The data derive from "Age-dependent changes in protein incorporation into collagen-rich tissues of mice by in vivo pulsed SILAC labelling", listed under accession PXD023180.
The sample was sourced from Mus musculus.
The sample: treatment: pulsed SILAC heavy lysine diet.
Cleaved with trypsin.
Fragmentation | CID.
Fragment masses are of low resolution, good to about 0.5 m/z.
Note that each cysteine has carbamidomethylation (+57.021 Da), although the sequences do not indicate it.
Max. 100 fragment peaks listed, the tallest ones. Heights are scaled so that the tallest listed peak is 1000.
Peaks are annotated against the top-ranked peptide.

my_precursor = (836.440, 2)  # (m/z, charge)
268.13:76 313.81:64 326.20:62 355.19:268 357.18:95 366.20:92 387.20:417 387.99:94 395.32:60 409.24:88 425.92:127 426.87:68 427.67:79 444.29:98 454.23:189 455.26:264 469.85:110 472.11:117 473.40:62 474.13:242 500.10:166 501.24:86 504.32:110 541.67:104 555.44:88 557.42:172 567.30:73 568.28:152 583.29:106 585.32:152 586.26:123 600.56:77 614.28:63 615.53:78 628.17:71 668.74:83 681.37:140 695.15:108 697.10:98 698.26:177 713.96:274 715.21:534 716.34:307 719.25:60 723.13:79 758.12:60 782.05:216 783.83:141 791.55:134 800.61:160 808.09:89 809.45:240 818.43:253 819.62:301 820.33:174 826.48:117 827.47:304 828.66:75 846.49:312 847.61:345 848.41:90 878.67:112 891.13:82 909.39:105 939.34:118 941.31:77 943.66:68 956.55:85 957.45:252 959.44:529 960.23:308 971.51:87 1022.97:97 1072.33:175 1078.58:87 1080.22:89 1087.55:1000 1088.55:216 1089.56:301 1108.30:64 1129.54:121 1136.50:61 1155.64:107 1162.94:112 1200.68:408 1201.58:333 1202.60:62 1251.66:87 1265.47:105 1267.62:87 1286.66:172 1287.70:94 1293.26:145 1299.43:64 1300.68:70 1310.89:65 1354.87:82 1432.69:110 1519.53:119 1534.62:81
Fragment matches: y(3) +FSK[Label:13C(6)] 387.20, y(6) +NTI 715.21, y(7) +M 846.49, y(8) +L 959.44, y(9) +Q 1087.55, y(10) +I 1200.68, b(4) 472.11, b(5) +I 585.32, b(7) +QL 826.48, b(8) +M 957.45, b(12) 1432.69, y(5)-18 583.29, b(3)-18 355.19, b(4)-18 454.23, b(5)-18 567.30, b(5)-17 568.28, b(7)-17 809.45, b(8)-18 939.34, b(11)-18 1267.62, p-18^2 827.47, y(6) isotope 716.34, y(9) isotope 1088.55, y(10) isotope 1201.58
Best candidate: EDQVIQLMNTIFSK[Label:13C(6)] (prob. 99%)
Chemical formula: C67[13C]6H120N18O24S; Explained intensity: 41%; Cleavages seen: 7 of 13; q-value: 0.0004; Organism: Mus musculus; Precursor neutral mass: 1670.865 Da